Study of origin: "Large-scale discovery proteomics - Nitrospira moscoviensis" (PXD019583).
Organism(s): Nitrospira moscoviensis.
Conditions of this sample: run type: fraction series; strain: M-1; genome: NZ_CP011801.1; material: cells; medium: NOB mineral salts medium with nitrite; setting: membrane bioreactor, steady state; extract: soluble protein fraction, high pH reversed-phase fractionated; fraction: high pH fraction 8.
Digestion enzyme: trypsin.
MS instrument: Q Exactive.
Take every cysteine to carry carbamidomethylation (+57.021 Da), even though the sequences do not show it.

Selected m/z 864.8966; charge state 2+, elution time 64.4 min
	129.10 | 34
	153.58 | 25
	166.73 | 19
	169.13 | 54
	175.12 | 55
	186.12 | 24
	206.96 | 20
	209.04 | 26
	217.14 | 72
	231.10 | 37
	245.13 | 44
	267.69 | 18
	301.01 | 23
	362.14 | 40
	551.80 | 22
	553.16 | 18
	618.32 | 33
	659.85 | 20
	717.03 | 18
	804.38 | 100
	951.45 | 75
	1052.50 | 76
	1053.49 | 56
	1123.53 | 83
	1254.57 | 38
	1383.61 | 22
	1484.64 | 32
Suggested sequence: IMTEMATFGEAGVSER (0.99)
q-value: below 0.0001 | From protein: Nicotinate-nucleotide--dimethylbenzimidazole phosphoribosyltransferase (cobT, A0A0K2GCC8) | Stretches of unproven order: I1-M2, G9-E10, A11-E15
Ion assignments: 175.12 = y1 | 217.14 = a2 | 231.10 = internal TE | 245.13 = b2 | 362.14 = internal MTE | 618.32 = y6 | 804.38 = y8 | 951.45 = y9 | 1052.50 = y10 | 1123.53 = y11 | 1254.57 = y12 | 1383.61 = y13 | 1484.64 = y14